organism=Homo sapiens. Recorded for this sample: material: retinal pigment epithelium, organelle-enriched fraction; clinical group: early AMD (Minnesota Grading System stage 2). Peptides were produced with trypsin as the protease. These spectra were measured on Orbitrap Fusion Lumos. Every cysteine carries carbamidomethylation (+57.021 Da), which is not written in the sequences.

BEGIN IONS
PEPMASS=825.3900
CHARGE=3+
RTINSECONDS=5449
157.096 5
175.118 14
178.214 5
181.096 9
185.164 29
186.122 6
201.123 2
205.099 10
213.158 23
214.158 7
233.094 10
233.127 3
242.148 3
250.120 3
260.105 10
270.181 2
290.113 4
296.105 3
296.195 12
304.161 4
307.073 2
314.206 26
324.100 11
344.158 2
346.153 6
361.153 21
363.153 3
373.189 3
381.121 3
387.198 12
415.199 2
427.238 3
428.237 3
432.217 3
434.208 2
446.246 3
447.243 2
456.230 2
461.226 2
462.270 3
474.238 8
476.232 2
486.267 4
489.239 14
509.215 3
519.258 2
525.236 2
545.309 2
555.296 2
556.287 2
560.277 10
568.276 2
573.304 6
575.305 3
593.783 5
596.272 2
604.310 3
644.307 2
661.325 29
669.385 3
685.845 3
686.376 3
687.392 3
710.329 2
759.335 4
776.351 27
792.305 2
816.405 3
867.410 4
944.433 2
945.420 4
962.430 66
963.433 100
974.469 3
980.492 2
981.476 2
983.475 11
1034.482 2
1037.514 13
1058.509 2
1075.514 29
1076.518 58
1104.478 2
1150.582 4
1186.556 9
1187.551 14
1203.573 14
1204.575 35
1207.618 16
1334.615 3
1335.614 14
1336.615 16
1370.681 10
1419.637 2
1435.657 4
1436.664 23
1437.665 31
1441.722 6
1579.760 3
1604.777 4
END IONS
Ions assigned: 1207.618 y11; 175.118 y1; 1037.514 y9; 387.198 y3; 324.100 b2; 983.475 y17++; 1370.681 y12; 1441.722 y13; 867.410 y7; 486.267 y4; 1604.777 y14; 685.845 y12++; 296.105 a2; 604.310 y11++; 509.215 b4; 381.121 b3; 974.469 y17-H2O++; 1419.637 b12-H2O; 980.492 y8; 519.258 y9++; 1104.478 b9; 434.208 y7++
Call: YCGKPYTYAYGLGLN[Ammonia-loss]HFVPDR
Certainty: 70%
Observed mass: 2473.148 Da